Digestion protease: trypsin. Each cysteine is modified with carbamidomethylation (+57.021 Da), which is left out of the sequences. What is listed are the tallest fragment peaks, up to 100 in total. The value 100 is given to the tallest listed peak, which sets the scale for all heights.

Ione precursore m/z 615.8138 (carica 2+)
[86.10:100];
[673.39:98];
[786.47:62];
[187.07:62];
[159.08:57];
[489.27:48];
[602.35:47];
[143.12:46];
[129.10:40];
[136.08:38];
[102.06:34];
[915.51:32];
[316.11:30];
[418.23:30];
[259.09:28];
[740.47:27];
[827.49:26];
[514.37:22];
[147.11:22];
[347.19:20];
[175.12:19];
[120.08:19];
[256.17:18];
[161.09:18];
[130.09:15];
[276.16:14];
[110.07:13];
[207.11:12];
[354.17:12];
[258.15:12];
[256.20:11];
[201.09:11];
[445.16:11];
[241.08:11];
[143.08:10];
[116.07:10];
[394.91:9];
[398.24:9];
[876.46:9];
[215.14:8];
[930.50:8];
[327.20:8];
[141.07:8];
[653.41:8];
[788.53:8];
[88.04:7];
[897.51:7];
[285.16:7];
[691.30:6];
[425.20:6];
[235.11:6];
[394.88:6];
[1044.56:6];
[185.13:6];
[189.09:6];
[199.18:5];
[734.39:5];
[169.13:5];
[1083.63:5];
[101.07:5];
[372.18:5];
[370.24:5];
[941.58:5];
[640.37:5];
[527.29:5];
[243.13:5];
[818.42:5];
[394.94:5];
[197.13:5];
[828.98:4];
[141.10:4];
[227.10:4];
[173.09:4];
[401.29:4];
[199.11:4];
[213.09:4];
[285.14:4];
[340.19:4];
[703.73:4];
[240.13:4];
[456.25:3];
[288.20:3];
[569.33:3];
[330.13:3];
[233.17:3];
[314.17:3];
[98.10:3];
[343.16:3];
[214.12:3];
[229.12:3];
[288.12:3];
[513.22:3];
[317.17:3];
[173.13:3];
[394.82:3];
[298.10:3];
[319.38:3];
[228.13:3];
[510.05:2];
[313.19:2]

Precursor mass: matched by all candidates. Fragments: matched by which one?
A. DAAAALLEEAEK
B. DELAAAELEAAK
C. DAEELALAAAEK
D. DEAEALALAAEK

C, that is, DAEELALAAAEK. In terms of matched b and y ions, the counts are 5 for A, 2 for B, 13 for C and 9 for D.

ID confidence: 0.99
Peak labels: y1 at 147.11, y2 at 276.16, y3 at 347.19, y4 at 418.23, y5 at 489.27, y6 at 602.35, y7 at 673.39, y8 at 786.47, y9 at 915.51, y10 at 1044.56, b2 at 187.07, b3 at 316.11, b4 at 445.16, y1-H2O at 129.10, y1-NH3 at 130.09, y2-H2O at 258.15, y9-H2O at 897.51, b3-H2O at 298.10, a1 at 88.04, a2 at 159.08, a3 at 288.12, internal AA at 143.08, internal AE-CO at 173.09, internal LA at 185.13, internal AE at 201.09, internal AAA at 214.12, internal EL-CO at 215.14, internal EE-H2O at 241.08, internal EL at 243.13, internal ALA at 256.17, internal EE at 259.09, internal ELA at 314.17, internal ALAA at 327.20, internal AEE at 330.13, internal AAAE at 343.16, internal EEL-H2O at 354.17, internal EEL at 372.18, immonium L/I at 86.10, immonium E at 102.06